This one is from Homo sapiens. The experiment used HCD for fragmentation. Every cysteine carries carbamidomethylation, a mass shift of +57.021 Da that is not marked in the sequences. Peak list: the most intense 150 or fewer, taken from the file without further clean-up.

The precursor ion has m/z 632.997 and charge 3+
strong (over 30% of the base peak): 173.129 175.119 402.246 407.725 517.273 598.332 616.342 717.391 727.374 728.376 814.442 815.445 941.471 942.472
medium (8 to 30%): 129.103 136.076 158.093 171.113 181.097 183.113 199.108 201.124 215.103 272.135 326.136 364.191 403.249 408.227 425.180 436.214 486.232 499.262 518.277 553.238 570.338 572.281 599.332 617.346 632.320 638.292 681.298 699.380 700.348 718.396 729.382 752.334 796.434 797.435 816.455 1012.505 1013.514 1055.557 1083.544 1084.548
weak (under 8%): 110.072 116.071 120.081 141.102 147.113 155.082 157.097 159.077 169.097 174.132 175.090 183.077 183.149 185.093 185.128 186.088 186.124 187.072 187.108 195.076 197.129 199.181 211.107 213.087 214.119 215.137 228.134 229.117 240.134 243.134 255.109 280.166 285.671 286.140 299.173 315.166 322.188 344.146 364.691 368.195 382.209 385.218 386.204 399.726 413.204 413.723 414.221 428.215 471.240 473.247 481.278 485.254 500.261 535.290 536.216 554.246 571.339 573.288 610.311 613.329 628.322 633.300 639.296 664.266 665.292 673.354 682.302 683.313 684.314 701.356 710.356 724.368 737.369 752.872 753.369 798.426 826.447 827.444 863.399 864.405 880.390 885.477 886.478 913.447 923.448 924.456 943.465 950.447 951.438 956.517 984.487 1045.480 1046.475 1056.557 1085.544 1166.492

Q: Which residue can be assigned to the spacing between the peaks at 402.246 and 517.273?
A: A residue mass of 115.027, that of aspartate (D), matches the observed gap of 115.027.

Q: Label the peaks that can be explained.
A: 175.119 y1 +R | 402.246 y3 +LN | 517.273 y4 +D | 616.342 y5 +V | 717.391 y6 +T | 814.442 y7 +P | 407.725 y7^2 | 885.477 y8 +A | 956.517 y9 +A | 272.135 b2 +DR | 385.218 b3 +L | 499.262 b4 +N | 598.332 b5 +V | 727.374 b6 +E | 364.191 b6^2 | 826.447 b7 +V | 413.723 b7^2 | 941.471 b8 +D | 471.240 b8^2 | 1012.505 b9 +A | 1083.544 b10 +A | 158.093 y1-NH3 | 699.380 y6-H2O | 796.434 y7-H2O | 255.109 b2-NH3 | 368.195 b3-NH3 | 570.338 a5 | 141.102 int AP-CO | 159.077 int DA-CO | 169.097 int AP | 171.113 int PT-CO | 173.129 int TV-CO | 181.097 int PT-H2O | 183.113 int TV-H2O | 186.124 int NV-CO | 187.072 int DA | 187.108 int VD-CO | 199.108 int PT | 201.124 int TV | 211.107 int VE-H2O | 214.119 int NV | 215.103 int VD | 228.134 int LN | 229.117 int VE | 240.134 int AAP | 286.140 int VDA | 326.136 int EVD-H2O | 344.146 int EVD | 413.204 int PTVD | 174.132 int TV-CO+i | 364.691 b6^2+i | 403.249 y3+i | 408.227 y7^2+i | 414.221 b7^2+i | 500.261 b4+i | 518.277 y4+i | 571.339 a5+i | 599.332 b5+i | 617.346 y5+i | 718.396 y6+i | 728.376 b6+i | 729.382 b6+2i | 797.435 y7-H2O+i | 815.445 y7+i | 816.455 y7+2i | 827.444 b7+i | 886.478 y8+i | 942.472 b8+i | 1013.514 b9+i | 1084.548 b10+i | 1085.544 b10+2i

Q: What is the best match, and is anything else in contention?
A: DRLNVEVDAAPTVDLNR (99%)